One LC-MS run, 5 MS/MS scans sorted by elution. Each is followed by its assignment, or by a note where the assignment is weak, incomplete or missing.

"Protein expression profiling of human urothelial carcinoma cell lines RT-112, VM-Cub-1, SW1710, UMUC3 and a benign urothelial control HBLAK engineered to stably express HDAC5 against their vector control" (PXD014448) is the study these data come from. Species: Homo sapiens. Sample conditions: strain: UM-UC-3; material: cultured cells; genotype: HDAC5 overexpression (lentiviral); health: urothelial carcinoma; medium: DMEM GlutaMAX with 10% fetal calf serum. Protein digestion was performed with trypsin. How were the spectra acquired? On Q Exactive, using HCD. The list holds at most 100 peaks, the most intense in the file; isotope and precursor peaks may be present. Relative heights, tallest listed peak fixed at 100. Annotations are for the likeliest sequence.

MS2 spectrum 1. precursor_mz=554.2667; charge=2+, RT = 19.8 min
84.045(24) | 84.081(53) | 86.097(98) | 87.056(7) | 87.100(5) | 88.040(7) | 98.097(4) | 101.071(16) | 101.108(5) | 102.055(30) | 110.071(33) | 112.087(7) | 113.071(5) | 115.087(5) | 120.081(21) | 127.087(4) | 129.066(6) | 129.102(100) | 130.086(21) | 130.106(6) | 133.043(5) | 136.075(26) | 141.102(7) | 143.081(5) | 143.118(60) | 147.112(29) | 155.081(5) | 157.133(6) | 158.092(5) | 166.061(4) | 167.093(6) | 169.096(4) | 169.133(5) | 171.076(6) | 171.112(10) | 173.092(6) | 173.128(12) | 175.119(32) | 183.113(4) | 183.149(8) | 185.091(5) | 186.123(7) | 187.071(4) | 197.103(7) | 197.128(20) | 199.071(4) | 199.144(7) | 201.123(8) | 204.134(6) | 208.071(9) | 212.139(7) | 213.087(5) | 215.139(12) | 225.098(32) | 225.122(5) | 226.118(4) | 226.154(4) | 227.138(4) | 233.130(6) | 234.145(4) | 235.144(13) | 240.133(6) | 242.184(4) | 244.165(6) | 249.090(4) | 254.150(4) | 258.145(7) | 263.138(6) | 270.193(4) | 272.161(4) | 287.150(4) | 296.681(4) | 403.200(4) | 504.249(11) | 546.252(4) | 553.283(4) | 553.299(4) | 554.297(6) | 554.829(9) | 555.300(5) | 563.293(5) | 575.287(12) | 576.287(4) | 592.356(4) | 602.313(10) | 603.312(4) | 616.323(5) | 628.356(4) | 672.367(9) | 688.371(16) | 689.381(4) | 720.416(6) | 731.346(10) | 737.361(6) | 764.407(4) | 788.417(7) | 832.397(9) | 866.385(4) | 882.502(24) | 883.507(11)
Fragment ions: nothing assigned
Interpretation: no peptide assigned

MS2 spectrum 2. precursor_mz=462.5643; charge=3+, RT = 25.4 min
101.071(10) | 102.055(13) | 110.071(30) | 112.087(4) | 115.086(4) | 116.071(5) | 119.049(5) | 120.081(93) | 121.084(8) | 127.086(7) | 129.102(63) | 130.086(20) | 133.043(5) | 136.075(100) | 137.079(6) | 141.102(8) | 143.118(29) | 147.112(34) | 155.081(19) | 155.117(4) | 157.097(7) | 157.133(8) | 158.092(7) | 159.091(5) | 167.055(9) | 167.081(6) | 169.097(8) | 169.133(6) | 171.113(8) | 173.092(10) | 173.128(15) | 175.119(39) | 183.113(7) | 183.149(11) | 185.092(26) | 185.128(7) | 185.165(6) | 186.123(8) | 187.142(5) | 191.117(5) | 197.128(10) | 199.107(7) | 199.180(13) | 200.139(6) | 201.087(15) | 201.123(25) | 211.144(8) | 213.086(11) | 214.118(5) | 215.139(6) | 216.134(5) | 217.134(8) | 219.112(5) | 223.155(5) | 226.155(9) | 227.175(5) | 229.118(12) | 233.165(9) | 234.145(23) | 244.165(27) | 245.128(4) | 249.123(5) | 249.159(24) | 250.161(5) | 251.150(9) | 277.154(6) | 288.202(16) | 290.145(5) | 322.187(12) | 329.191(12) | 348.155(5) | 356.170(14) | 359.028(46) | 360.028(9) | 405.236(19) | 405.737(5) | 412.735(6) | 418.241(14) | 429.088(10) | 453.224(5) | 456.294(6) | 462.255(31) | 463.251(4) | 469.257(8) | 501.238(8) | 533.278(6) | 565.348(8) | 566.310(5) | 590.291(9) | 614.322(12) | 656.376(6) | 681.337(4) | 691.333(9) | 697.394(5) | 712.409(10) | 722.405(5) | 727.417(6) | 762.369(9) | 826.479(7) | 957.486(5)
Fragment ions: nothing assigned
Interpretation: not identified

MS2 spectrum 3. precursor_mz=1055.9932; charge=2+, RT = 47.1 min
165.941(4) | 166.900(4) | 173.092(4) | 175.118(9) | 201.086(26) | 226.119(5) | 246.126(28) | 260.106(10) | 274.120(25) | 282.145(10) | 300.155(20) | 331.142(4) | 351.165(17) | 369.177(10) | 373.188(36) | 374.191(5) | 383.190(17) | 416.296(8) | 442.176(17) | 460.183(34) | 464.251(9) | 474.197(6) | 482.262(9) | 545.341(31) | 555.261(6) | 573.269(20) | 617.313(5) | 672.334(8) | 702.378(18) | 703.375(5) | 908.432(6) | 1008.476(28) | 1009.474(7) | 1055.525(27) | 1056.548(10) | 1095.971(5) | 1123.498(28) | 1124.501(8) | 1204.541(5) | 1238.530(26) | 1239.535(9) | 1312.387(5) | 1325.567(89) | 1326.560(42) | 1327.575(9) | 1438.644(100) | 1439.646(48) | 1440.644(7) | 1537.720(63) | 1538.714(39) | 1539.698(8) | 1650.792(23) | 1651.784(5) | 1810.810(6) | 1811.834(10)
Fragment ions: nothing assigned
Interpretation: not identified

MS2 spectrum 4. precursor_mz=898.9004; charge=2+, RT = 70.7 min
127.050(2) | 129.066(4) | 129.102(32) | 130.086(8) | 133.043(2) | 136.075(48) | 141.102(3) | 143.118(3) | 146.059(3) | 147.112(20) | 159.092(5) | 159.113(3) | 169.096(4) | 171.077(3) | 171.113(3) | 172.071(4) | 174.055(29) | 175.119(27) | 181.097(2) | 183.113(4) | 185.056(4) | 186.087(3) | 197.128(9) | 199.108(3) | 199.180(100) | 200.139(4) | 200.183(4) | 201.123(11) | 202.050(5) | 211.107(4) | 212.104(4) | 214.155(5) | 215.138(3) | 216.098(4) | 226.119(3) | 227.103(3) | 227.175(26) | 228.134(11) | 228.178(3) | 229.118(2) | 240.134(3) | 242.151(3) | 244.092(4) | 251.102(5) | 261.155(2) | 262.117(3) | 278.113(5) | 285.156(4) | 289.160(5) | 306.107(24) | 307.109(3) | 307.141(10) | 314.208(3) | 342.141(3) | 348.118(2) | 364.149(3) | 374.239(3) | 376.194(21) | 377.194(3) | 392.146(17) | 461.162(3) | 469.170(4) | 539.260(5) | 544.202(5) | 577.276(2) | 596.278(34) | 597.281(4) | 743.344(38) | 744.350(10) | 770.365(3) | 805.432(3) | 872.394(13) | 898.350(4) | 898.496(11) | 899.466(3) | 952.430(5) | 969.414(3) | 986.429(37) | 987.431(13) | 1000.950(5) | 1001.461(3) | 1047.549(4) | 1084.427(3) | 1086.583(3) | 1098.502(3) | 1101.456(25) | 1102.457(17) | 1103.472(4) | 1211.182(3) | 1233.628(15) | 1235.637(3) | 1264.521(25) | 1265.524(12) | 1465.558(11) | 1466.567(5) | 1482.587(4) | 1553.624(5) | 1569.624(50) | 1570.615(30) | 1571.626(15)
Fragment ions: nothing assigned
Interpretation: unassigned

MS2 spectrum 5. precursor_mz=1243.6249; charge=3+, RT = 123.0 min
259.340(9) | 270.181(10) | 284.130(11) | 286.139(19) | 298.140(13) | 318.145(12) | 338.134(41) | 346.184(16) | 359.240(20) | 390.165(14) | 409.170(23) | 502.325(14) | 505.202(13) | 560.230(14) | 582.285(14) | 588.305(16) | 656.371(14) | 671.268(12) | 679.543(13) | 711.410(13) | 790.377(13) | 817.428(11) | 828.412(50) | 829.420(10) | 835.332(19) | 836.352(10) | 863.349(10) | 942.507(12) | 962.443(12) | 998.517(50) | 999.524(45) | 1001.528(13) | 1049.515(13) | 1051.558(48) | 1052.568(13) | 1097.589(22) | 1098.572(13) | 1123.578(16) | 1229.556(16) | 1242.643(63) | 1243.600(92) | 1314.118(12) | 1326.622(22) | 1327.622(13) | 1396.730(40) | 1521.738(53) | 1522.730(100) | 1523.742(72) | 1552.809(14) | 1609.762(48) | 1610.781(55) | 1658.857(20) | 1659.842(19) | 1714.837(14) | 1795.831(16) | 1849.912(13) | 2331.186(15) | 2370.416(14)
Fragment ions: nothing assigned
Interpretation: no confident match